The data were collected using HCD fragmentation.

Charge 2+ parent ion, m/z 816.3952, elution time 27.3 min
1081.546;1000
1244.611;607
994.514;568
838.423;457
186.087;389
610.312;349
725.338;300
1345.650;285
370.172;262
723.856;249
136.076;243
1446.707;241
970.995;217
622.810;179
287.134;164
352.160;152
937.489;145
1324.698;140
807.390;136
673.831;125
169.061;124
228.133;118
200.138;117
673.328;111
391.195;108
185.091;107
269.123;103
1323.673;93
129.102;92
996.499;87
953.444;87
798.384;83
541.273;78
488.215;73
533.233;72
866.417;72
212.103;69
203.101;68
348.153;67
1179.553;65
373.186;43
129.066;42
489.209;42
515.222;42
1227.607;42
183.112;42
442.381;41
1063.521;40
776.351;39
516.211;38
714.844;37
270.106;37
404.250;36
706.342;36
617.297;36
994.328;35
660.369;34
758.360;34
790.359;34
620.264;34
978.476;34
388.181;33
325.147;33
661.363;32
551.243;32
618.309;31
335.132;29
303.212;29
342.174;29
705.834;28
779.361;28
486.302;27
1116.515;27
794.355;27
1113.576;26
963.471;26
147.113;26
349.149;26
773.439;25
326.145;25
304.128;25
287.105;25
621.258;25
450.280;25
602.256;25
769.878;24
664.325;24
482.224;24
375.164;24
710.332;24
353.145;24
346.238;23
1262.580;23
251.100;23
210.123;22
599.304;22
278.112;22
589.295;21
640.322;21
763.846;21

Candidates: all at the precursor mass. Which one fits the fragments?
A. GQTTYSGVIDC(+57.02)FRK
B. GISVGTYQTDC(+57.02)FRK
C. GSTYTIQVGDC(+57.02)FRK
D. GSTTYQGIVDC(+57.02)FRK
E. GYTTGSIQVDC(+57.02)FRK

A, namely GQTTYSGVIDC(+57.02)FRK.

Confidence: 99%
Peak annotations: 129.102 [y1-H2O], 136.076 [imm(Y)], 147.113 [y1], 169.061 [b2-NH3], 185.091 [int. TT-H2O], 186.087 [b2], 203.101 [int. TT], 251.100 [int. YS], 269.123 [b3-H2O], 270.106 [b3-NH3], 287.134 [b3], 303.212 [y2], 370.172 [b4-H2O], 388.181 [b4], 450.280 [y3], 488.215 [int. VIDC(+57.02)], 533.233 [b5-H2O], 541.273 [y9 2+], 551.243 [b5], 610.312 [y4], 620.264 [b6-H2O], 621.258 [b6-NH3], 622.810 [y10 2+], 664.325 [y11-H2O 2+], 673.328 [y11 2+], 673.831 [y11 2+ isotope], 714.844 [y12-H2O 2+], 723.856 [y12 2+], 725.338 [y5], 776.351 [b8-H2O], 779.361 [y13-NH3 2+], 794.355 [b8], 807.390 [p-H2O 2+], 838.423 [y6], 937.489 [y7], 994.514 [y8], 1063.521 [y9-H2O], 1081.546 [y9], 1244.611 [y10], 1345.650 [y11], 1446.707 [y12]